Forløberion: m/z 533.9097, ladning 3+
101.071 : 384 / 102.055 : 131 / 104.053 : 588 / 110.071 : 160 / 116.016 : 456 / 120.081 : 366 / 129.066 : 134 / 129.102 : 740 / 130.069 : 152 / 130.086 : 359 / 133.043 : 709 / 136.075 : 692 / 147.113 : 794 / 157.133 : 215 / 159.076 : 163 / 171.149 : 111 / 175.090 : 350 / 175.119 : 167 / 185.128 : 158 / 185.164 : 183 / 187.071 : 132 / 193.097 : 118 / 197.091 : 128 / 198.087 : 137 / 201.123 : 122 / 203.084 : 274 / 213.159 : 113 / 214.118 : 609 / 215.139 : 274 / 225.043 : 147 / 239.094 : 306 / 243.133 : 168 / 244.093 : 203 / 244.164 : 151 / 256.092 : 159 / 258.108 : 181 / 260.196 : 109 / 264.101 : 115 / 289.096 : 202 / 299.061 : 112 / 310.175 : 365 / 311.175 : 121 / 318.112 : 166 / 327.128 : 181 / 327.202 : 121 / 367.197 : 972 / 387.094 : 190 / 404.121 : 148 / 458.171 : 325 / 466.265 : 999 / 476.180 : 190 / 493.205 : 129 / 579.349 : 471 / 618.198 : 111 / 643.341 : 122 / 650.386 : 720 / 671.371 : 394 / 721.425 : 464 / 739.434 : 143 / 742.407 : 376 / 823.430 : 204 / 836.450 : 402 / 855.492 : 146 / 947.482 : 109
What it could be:
1. MADGTC(cam)QDAAIVGYK: almost certain
Monoisotopic mass: 1598.7069 Da
Precursor mass error: +0.2 ppm
Matched intensity: 65%
Bonds covered: 11 of 14
Source protein: Profilin-1 (PFN1, P07737)
Species: Homo sapiens
Ions assigned: 147.113 y1 +K, 310.175 y2 +Y, 367.197 y3 +G, 466.265 y4 +V, 579.349 y5 +I, 650.386 y6 +A, 721.425 y7 +A, 836.450 y8 +D, 203.084 b2 +MA, 318.112 b3 +D, 476.180 b5 +GT, 129.102 y1-18, 130.086 y1-17, 947.482 y9-17, 458.171 b5-18, 618.198 b6-18, 175.090 a2, 157.133 int AI-28, 159.076 int GT, 185.128 int AI, 185.164 int IV-28, 187.071 int AD, 213.159 int IV, 244.093 int QD, 258.108 int DAA, 289.096 int C(cam)Q, 404.121 int C(cam)QD, 101.071 immonium Q, 104.053 immonium M, 133.043 immonium C(cam), 136.075 immonium Y

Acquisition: Organism: Homo sapiens. Sample details: run type: fraction series; strain: MHCC97H; material: cells; health: hepatocellular carcinoma; method: Q Exactive, data-dependent LC-MS/MS. Fragmentation type: HCD.